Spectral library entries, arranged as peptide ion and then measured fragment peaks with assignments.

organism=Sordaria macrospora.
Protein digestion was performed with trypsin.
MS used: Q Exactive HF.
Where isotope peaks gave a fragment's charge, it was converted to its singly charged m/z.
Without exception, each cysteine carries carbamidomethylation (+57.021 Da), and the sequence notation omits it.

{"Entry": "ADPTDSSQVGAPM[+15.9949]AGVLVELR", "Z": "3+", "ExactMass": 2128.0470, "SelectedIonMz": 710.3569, "mz_array": [153.10,159.08,159.09,171.11,175.12,181.10,187.07,199.11,216.10,228.13,245.10,288.20,296.12,314.14,316.13,373.15,401.17,417.25,472.22,501.77,505.23,516.32,598.25,609.82,616.26,629.40,634.98,649.65,654.34,701.88,715.33,728.47,756.39,772.34,772.35,785.49,802.32,843.39,856.53,889.46,901.39,939.56,958.41,981.63,999.43,1003.56,1011.43,1029.45,1036.62,1036.63,1073.58,1100.62,1107.56,1119.56,1137.58,1164.67,1174.62,1206.63,1228.68,1250.66,1289.67,1321.70,1331.70,2130.99], "intensity_array": [55,23,25,29,79,54,34,29,24,27,174,165,42,101,72,54,52,63,39,45,23,152,52,47,83,288,31,81,36,44,81,92,27,31,27,288,47,79,401,26,71,61,39,23,31,85,35,71,156,115,33,1000,23,59,80,58,55,35,52,28,101,74,36,113], "ann": ["","a2","","internal PT-CO","y1","internal PT-H2O","b2","internal PT","internal SQ","internal QV","internal PM[+15.9949]","y2","internal DPT-H2O","internal DPT","internal APM[+15.9949]","internal GAPM[+15.9949]","internal PTDS","y3","internal PM[+15.9949]AGV","","","y4","","","internal PTDSSQ","y5","","","","","","y6","","","","y7","b8","","y8","","b9","y9-CH4SO","b10","","","y9","b11-H2O","b11","y10-CH4SO","","","y10","","","","","","","y12","","","","",""]}
Reliability: 0.99

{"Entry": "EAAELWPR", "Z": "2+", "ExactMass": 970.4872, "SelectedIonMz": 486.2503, "mz_array": [70.07,72.08,74.06,84.05,84.08,86.10,102.06,112.09,120.08,129.10,136.08,141.10,155.08,158.09,159.08,159.09,169.06,173.09,175.12,183.08,187.07,187.14,197.13,199.18,201.09,215.14,226.12,227.14,249.16,254.11,255.15,262.15,272.17,288.20,290.15,294.16,304.13,314.17,322.19,332.12,350.14,377.18,383.16,383.30,405.17,417.21,437.22,458.25,490.26,508.25,565.41,571.34,587.31,591.31,619.30,621.34,652.44,670.45,680.44,682.37,687.42,698.44,700.38,771.42], "intensity_array": [417,59,60,102,55,1000,236,46,134,51,559,48,124,57,76,61,82,224,369,105,69,73,24,66,342,49,73,43,93,80,115,361,487,175,133,50,114,46,967,27,26,133,126,43,55,70,80,361,50,351,25,348,229,74,49,213,113,72,48,25,25,108,187,189], "ann": ["imm P","","","imm E-H2O","","imm L/I","a1","imm R-NH3","","","","","","y1-NH3","","imm W","","a2","y1","b2-H2O","","","","","b2","","","","","b3-H2O","y2-NH3","","y2","","","","","internal AEL","","","","","b4-H2O","","","","","y3","","","","y4","","","","","","","","y5-H2O","","","y5","y6"]}
Reliability: 0.99

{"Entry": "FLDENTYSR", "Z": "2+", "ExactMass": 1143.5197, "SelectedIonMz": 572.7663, "mz_array": [84.05,84.08,86.10,88.04,101.07,102.06,110.07,112.09,120.08,129.10,130.09,136.08,143.12,147.11,158.09,159.08,171.11,173.13,175.12,183.11,185.09,186.09,187.07,187.14,197.13,200.14,201.12,202.12,204.14,215.14,217.08,228.14,229.12,231.10,233.17,243.13,245.08,250.12,255.15,261.16,262.15,288.20,295.14,313.15,376.19,425.22,459.25,515.26,526.26,614.33,623.28,640.31,661.34,727.41,751.32,769.35,866.36,867.36,884.38,997.46,1025.66,1084.70,1125.58,1332.68], "intensity_array": [25,59,409,23,39,19,59,19,1000,95,21,82,19,44,26,40,21,54,177,20,33,53,28,22,20,30,48,30,34,24,20,21,38,86,758,23,40,41,43,126,54,27,32,46,71,89,21,45,81,71,32,180,27,37,61,237,29,63,898,134,41,166,25,27], "ann": ["imm E-H2O","","imm L/I","imm D","","imm E","","imm R-NH3","imm F","","","imm Y","","","y1-NH3","","","","y1","","","","","","","","internal LD-CO","","","","internal DE-CO","","internal LD","","a2","","internal DE","","","b2","y2","","","","b3","y3","","","y4","","y5-NH3","y5","","","","y6","b7-NH3","","y7","y8","","","",""]}
Reliability: 0.99